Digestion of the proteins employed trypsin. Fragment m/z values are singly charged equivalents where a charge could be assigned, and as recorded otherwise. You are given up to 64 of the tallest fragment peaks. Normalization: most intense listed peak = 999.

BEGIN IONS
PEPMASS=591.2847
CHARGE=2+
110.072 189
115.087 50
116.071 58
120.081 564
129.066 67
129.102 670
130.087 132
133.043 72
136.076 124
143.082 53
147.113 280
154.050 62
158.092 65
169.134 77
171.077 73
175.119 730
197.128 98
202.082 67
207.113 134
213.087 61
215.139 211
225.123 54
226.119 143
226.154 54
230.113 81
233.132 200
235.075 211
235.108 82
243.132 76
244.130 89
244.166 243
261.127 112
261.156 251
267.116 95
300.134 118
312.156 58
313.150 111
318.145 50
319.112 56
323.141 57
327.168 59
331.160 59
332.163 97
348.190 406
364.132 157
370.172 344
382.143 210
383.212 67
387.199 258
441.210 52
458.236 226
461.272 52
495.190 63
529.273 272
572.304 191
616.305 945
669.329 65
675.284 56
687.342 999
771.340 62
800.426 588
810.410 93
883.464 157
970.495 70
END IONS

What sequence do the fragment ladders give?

The neutral mass is 1180.555 Da for the 2+ precursor at m/z 591.2847.

y ions: C-terminus first, starting mass water plus a proton (19.018):
y1 175.119: +156.101 = R
y3 387.199: +212.080 = a gap that could be D + P
y4 458.236: +71.037 = A
y5 529.273: +71.037 = A
y6 616.305: +87.032 = S
y7 687.342: +71.037 = A
y8 800.426: +113.084 = L/I
MH+ - last y ion: 381.14 = an unresolved gap

b ladder from the N-terminus, baseline proton = 1.007:
b2 235.108: +234.101 = a gap that could be A + Y, or F + S, or H + P
b3 382.143: +147.035 = M(+15.99)

These steps get as far as [gap 234.101]M[Oxidation]LASAA[gap 212.080]R, leaving the gaps open. Any L could be I.

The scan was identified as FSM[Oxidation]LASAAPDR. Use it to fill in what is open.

The gap of 234.101 is FS, calculated 234.100.
The gap of 212.080 is PD, calculated 212.080.
Total: 1180.555 Da calculated, 1180.555 Da from the precursor.

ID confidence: confident, 99%
What each peak is:
ion	m/z
int AA-28	115.087
imm(F)	120.081
int AA	143.082
y1-17	158.092
y1	175.119
a2	207.113
int PD	213.087
int ASA	230.113
int M[Oxidation]L-28	233.132
int SM[Oxidation]	235.075
b2	235.108
int M[Oxidation]L	261.127
b3-64	318.145
int SAAP	327.168
int M[Oxidation]LA	332.163
b3-18	364.132
y3-17	370.172
b3	382.143
y3	387.199
y4-17	441.210
y4	458.236
y5	529.273
y6	616.305
y7-18	669.329
y7	687.342
y8	800.426
y9-64	883.464
y10-64	970.495